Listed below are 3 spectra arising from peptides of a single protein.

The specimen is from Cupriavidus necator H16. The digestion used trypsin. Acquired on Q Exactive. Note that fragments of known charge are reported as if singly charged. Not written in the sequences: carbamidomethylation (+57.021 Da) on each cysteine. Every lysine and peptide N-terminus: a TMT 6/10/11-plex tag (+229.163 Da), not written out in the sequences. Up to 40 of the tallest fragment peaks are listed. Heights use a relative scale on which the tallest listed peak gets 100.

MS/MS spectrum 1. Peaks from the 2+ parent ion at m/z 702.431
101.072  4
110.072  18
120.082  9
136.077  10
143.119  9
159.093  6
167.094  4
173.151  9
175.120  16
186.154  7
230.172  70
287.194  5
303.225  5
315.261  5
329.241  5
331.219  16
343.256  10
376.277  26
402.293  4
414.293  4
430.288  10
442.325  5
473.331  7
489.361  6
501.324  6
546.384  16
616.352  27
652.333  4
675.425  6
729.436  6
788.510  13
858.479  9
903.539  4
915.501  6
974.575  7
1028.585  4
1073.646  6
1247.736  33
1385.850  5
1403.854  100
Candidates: {"TVADLQ(deam)GLK": 0.99}
Ions assigned: 230.172 = intact tag, 303.225 = a1, 331.219 = b1, 376.277 = y1, 402.293 = a2, 430.288 = b2, 473.331 = a3, 489.361 = y2, 501.324 = b3, 546.384 = y3, 616.352 = b4, 675.425 = y4, 729.436 = b5, 788.510 = y5, 858.479 = b6, 903.539 = y6, 915.501 = b7, 974.575 = y7, 1028.585 = b8, 1073.646 = y8, 1403.854 = precursor

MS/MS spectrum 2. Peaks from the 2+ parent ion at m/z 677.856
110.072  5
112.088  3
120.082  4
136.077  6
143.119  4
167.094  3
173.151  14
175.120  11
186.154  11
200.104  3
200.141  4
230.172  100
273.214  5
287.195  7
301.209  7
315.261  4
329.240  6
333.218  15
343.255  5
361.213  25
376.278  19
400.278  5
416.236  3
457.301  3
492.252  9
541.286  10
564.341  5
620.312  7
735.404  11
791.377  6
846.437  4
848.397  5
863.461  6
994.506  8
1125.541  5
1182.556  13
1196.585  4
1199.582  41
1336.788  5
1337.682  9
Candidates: {"MMQGNGMK": 0.99}
Ions assigned: 230.172 = intact tag, 333.218 = a1, 361.213 = b1, 376.278 = y1, 492.252 = b2, 564.341 = y3, 620.312 = b3, 735.404 = y5, 791.377 = b5, 846.437 = y6-NH3, 848.397 = b6, 863.461 = y6, 994.506 = y7

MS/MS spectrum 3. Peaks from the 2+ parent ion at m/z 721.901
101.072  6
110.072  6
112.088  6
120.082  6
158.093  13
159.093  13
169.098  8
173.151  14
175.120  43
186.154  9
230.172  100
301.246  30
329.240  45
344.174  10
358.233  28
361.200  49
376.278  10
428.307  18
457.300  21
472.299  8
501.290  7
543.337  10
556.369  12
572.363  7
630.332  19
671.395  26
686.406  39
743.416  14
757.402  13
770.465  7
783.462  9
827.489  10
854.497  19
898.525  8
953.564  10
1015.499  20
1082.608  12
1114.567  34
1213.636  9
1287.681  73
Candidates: {"VVGSNPAVEWR": 0.99}
Ions assigned: 112.088 = immonium R-NH3, 158.093 = y1-NH3, 159.093 = immonium W, 169.098 = int. PA, 175.120 = y1, 230.172 = intact tag, 301.246 = a1, 329.240 = b1, 344.174 = y2-NH3, 361.200 = y2, 428.307 = b2, 572.363 = b4, 686.406 = b5, 757.402 = y6, 783.462 = b6, 854.497 = b7, 953.564 = b8, 1015.499 = y9, 1082.608 = b9, 1114.567 = y10

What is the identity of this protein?
ABC transporter substrate-binding protein (H16_A3688, Q0K5H6).

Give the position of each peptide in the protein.
VVGSNPAVEWR (42-52), MMQGNGMK (144-151), TVADLQGLK (184-192).

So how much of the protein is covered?
Of the 378 residues in the protein, the peptides cover 28, or 7%.